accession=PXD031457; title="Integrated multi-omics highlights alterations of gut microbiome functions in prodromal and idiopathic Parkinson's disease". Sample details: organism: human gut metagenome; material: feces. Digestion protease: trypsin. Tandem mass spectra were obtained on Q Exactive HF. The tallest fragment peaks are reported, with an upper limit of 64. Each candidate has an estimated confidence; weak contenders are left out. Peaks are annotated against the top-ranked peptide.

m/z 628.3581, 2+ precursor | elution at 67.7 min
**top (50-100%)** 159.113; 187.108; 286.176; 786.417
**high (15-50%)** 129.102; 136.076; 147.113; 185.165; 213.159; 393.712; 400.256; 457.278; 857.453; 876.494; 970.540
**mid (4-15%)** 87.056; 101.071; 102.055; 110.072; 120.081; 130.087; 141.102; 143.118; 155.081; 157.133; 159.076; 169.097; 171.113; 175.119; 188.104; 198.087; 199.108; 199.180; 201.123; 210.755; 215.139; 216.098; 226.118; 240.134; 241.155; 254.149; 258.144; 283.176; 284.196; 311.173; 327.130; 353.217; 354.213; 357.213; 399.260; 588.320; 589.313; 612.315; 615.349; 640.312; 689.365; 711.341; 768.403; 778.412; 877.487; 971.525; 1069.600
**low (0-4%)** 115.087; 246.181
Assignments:
y1-H2O	129.102
y1-NH3	130.087
y1	147.113
int. GP	155.081
a2	159.113
b2-H2O	169.097
int. PT-CO	171.113
int. VI-CO	185.165
b2	187.108
int. PT	199.108
int. VI	213.159
y2	246.181
int. PGV	254.149
int. VIA	284.196
b3	286.176
int. GPGV	311.173
y8++	393.712
b4	399.260
y4	400.256
y5	457.278
y6	588.320
y7	689.365
y8-H2O	768.403
y8	786.417
y9	857.453
y10	970.540
y11	1069.600
Peptide: SVVIAPTMGPGVK
Assignment confidence: 99%
Could also be: none close
Elemental formula: C56H98N14O16S; Calculated mass: 1254.7006 Da; Error: +0.8 ppm; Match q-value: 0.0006; Observed mass: 1254.702 Da